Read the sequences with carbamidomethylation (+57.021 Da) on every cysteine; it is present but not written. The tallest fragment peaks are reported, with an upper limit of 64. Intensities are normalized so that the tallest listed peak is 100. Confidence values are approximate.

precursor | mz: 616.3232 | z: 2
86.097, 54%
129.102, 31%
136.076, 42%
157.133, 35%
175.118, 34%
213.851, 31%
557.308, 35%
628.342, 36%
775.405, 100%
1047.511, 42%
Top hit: LAGGSAFAPLGDR, 90%
PTMs: none; Molecular formula: C54H86N16O17; Calculated monoisotopic mass: 1230.6357 Da; Explained intensity: 76%; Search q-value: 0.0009; Precursor neutral mass: 1230.632 Da; Residues whose order the peaks leave open: L1-A2, G3-A6, P9-D12
Fragment ions:
86.10 imm L/I
157.13 a2
175.12 y1
557.31 y5
628.34 y6
775.41 y7
1047.51 y11

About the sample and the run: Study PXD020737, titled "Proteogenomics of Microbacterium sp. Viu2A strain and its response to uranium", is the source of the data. The sample analysed here came from Microbacterium sp. Conditions of this sample: strain: Viu2A. Proteins were subjected to digestion with trypsin. The peptides were measured on Q Exactive HF.